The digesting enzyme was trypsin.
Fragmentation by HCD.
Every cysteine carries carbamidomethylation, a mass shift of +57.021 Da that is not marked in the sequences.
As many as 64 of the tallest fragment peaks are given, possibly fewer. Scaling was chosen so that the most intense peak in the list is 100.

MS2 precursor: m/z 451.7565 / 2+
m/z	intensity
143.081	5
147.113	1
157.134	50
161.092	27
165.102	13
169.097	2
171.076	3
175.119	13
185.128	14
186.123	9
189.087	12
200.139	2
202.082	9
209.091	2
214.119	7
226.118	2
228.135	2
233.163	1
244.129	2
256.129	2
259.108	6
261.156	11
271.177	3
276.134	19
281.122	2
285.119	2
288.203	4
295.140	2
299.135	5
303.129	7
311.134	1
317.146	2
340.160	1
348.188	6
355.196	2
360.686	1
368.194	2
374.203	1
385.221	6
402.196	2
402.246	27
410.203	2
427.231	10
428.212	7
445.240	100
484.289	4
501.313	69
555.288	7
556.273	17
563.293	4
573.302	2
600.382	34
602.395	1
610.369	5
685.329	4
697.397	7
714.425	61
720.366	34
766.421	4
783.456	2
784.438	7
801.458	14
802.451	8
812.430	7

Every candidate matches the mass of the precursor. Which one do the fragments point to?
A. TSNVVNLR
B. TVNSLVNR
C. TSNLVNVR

A, sequence TSNVVNLR. The counts of b and y ions that match are 10 for A, 4 for B and 6 for C.

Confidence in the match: 99%
Ions assigned: 501.31 y4, 714.43 y6, 600.38 y5, 161.09 a2, 402.25 y3, 801.46 y7, 175.12 y1, 189.09 b2, 427.23 int. NVVN, 202.08 int. SN, 186.12 int. NV-28, 697.40 y6-17, 214.12 int. NV, 303.13 b3, 385.22 y3-17, 288.20 y2, 484.29 y4-17, 271.18 y2-17, 171.08 b2-18, 402.20 b4, 200.14 int. NL-28, 285.12 b3-18, 228.14 int. NL, 374.20 a4